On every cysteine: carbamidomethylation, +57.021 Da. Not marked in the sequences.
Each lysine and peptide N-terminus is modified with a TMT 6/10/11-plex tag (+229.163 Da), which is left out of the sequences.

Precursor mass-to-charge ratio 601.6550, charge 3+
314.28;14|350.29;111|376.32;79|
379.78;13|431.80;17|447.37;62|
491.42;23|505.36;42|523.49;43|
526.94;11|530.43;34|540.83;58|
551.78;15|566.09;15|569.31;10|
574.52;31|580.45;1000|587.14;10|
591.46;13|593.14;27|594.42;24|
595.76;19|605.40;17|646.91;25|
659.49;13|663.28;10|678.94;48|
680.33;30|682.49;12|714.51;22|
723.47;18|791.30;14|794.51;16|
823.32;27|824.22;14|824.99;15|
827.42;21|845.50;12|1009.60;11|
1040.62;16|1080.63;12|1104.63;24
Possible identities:
* RPTDYFAEM(ox)AK [near certain, 99%]
Molecular formula: C75[13C]8H129N17[15N]2O23S | Calculated mass: 1801.9439 Da | Precursor mass error: -0.4 ppm | Bonds covered: 6 of 10 | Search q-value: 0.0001 | Taxon: Homo sapiens | Observed mass: 1801.943 Da
Ion assignments: 350.29 -> b4++, 376.32 -> y1, 447.37 -> y2, 505.36 -> b6++, 540.83 -> b7++, 594.42 -> y3, 678.94 -> b9++, 714.51 -> b10++, 794.51 -> y5, 1009.60 -> b6, 1080.63 -> b7, 1104.63 -> y7

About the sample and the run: The sample derives from Homo sapiens. Recorded for this sample: run type: fraction series; strain: Jurkat; material: cells; health: T-cell acute lymphoblastic leukemia cell line; time: 4 hours; tmt channels: vehicle (DMSO) x3, ALV1 1 µM, ALV2 1 µM; fraction: 21. Proteolysis was carried out with trypsin. These are CID spectra acquired on Orbitrap Fusion Lumos. Fragments were measured at unit resolution, so match them within 0.5 m/z.